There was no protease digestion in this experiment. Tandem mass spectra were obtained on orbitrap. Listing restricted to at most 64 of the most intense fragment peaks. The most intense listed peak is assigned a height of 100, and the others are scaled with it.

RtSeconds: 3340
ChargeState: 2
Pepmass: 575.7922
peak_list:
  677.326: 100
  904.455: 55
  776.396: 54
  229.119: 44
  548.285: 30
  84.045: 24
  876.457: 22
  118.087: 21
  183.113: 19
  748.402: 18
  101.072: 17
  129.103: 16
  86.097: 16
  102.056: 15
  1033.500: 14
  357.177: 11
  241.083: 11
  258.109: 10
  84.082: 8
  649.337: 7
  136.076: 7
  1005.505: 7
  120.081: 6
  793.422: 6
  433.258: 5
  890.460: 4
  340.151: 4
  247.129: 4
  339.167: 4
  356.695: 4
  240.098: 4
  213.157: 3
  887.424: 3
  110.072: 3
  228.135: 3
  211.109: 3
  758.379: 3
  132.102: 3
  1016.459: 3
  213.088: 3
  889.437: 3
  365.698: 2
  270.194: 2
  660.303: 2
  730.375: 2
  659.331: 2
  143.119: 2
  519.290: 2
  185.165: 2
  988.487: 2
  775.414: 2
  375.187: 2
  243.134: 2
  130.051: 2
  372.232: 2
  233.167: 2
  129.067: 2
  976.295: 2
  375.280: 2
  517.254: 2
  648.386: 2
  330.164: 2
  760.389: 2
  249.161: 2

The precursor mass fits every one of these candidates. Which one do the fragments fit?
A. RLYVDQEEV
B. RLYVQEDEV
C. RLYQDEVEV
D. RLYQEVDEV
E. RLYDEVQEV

Result: E, RLYDEVQEV. Series b and y, matched ions: 8 for A, 7 for B, 7 for C, 7 for D and 12 for E.

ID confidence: almost certain, 99%
Peak assignments:
- 84.045: imm(E-H2O)
- 86.097: imm(L/I)
- 101.072: imm(Q)
- 102.056: imm(E)
- 118.087: y1
- 136.076: imm(Y)
- 228.135: internal VQ
- 229.119: y2-H2O
- 240.098: internal QE-H2O
- 247.129: y2
- 258.109: internal QE
- 270.194: b2
- 330.164: b5-H2O 2+
- 339.167: b5 2+
- 357.177: y3-H2O
- 375.187: y3
- 433.258: b3
- 517.254: b8 2+
- 548.285: b4
- 649.337: a5
- 660.303: b5-NH3
- 677.326: b5
- 748.402: a6
- 758.379: b6-H2O
- 776.396: b6
- 876.457: a7
- 887.424: b7-NH3
- 904.455: b7
- 1005.505: a8
- 1033.500: b8